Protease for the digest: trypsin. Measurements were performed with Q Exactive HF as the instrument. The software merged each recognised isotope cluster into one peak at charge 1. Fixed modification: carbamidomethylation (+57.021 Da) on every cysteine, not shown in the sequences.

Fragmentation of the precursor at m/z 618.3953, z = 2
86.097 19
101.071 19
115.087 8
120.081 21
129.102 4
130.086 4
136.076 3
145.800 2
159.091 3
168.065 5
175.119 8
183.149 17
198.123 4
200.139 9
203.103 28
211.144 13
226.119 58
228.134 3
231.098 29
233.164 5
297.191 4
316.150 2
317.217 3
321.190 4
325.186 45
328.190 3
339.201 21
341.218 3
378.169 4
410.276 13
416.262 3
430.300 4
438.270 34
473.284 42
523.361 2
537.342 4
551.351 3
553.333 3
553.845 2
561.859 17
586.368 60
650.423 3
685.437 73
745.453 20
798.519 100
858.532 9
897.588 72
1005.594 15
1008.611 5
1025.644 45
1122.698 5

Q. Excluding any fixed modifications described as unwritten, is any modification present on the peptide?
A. No.

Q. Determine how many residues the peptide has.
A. 12 residues.

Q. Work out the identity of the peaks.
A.
175.119	y1 +R
416.262	y4 +ALG
473.284	y5 +G
586.368	y6 +I
685.437	y7 +V
798.519	y8 +L
897.588	y9 +V
1025.644	y10 +Q
1122.698	y11 +P
561.859	y11 2+
211.144	b2 +LP
339.201	b3 +Q
438.270	b4 +V
551.351	b5 +L
650.423	b6 +V
1008.611	y10-NH3
553.333	y11-NH3 2+
321.190	b3-H2O
183.149	a2
410.276	a4
523.361	a5
198.123	internal PQ-CO
200.139	internal QV-CO
226.119	internal PQ
228.134	internal QV
325.186	internal PQV
341.218	internal QVL
537.342	internal PQVLV
86.097	imm L/I
101.071	imm Q

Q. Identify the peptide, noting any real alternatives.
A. LPQVLVIGALGR (confident)

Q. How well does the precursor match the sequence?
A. The error is -0.1 ppm, given a calculated m/z of 618.3953.

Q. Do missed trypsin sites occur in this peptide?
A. No site was missed.